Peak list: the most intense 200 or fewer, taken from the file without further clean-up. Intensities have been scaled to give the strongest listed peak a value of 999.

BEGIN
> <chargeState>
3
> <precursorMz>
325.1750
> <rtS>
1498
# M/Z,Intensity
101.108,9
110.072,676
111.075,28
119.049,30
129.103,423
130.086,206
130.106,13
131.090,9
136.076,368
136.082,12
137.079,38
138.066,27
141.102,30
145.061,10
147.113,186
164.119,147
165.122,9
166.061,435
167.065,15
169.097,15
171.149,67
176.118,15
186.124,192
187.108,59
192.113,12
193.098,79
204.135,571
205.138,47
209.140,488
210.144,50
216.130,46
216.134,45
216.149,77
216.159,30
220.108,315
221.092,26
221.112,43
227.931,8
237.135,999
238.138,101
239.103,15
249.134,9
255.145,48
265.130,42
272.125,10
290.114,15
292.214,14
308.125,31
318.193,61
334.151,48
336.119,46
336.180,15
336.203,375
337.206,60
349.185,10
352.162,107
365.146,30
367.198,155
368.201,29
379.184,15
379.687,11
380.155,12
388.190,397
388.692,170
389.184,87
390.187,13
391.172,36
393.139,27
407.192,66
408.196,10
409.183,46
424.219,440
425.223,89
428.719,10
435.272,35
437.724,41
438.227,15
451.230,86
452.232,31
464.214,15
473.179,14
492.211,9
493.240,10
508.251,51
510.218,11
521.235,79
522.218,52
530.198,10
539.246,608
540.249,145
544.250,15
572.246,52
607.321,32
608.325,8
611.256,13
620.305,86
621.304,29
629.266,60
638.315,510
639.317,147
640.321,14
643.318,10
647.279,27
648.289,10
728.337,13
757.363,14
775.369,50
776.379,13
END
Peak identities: 147.113 y1; 204.135 y2; 367.198 y3; 424.219 y4; 539.246 y5; 638.315 y6; 775.369 y7; 388.190 y7++; 437.724 y8++; 336.203 b3; 435.272 b4; 607.321 b6; 129.103 y1-H2O; 130.086 y1-NH3; 186.124 y2-H2O; 187.108 y2-NH3; 349.185 y3-H2O; 407.192 y4-NH3; 522.218 y5-NH3; 318.193 b3-H2O; 171.149 a2; 193.098 internal-GY-CO; 209.140 internal-VH-CO; 221.092 internal-GY; 237.135 internal-VH; 272.125 internal-VN[Deamidated]G; 336.119 internal-N[Deamidated]GY; 352.162 internal-HVN[Deamidated]; 393.139 internal-N[Deamidated]GYG; 409.183 internal-HVN[Deamidated]G; 451.230 internal-VHVN[Deamidated]; 101.108 K immonium; 110.072 H immonium; 136.076 Y immonium; 111.075 H immonium isotope; 130.106 y1-H2O isotope; 131.090 y1-NH3 isotope; 137.079 Y immonium isotope; 205.138 y2 isotope; 210.144 internal-VH-CO isotope; 238.138 internal-VH isotope; 337.206 b3 isotope; 368.201 y3 isotope; 388.692 y7++ isotope; 408.196 y4-NH3 isotope; 425.223 y4 isotope; 438.227 y8++ isotope; 452.232 internal-VHVN[Deamidated] isotope; 540.249 y5 isotope; 608.325 b6 isotope; 639.317 y6 isotope; 640.321 y6 2nd isotope; 776.379 y7 isotope
Proposed peptide: VVHVN[Deamidated]GYGK (confident)
Precursor mass error: +0.3 ppm | Backbone bonds with an ion: 8 of 8 | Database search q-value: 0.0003 | Protein: Dihydrolipoyl dehydrogenase, mitochondrial (DLD, P09622) | Protein's organism: Homo sapiens | Precursor neutral mass: 972.503 Da | Order not fixed by the main ion series: none

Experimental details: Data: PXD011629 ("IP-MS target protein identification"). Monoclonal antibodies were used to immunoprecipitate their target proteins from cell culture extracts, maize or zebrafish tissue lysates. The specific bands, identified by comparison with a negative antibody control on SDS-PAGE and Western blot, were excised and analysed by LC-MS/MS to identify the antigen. Experimental condition: material: SDS-PAGE gel band of immunoprecipitate; treatment: immunoprecipitation with monoclonal antibody; extract: antibody pull-down, in-gel digest. Peptides were generated by digestion with trypsin. Method used for fragmentation: HCD.